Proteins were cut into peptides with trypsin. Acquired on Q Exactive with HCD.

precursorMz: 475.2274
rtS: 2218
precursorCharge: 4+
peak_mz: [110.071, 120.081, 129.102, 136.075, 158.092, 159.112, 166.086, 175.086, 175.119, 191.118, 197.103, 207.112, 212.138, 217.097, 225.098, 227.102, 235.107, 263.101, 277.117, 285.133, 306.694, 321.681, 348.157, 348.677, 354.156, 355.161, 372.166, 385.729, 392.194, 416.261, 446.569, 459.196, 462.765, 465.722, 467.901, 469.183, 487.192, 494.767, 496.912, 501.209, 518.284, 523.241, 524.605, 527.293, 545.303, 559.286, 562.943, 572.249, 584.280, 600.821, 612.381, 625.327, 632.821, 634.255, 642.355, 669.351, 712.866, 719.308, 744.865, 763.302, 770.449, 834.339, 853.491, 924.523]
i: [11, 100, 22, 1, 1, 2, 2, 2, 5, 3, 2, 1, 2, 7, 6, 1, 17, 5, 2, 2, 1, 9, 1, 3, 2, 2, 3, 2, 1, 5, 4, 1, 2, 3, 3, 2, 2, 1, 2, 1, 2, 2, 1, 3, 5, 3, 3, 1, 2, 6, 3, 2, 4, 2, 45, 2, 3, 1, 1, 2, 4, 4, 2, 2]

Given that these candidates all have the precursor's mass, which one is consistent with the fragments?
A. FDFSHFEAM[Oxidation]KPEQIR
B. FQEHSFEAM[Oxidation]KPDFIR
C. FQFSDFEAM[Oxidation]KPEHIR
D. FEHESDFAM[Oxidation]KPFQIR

FDFSHFEAM[Oxidation]KPEQIR, listed as A.

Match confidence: 0.99
Fragment annotation:
175.12	y1
416.26	y3
545.30	y4
642.36	y5
321.68	y5²⁺
770.45	y6
385.73	y6²⁺
494.77	y8²⁺
559.29	y9²⁺
632.82	y10²⁺
467.90	y11³⁺
744.87	y12²⁺
496.91	y12³⁺
584.28	y14³⁺
263.10	b2
634.26	b5
158.09	y1-NH3
527.29	y4-H2O
625.33	y5-NH3
853.49	y7-CH4SO
924.52	y8-CH4SO
462.77	y8-CH4SO²⁺
600.82	y10-CH4SO²⁺
712.87	y12-CH4SO²⁺
235.11	a2
197.10	internal SH-CO
225.10	internal SH
227.10	internal PE
277.12	internal FE
285.13	internal HF
348.16	internal FEA
354.16	internal FSH-H2O
355.16	internal PEQ
372.17	internal FSH
487.19	internal DFSH
501.21	internal SHFE
110.07	H immonium
120.08	F immonium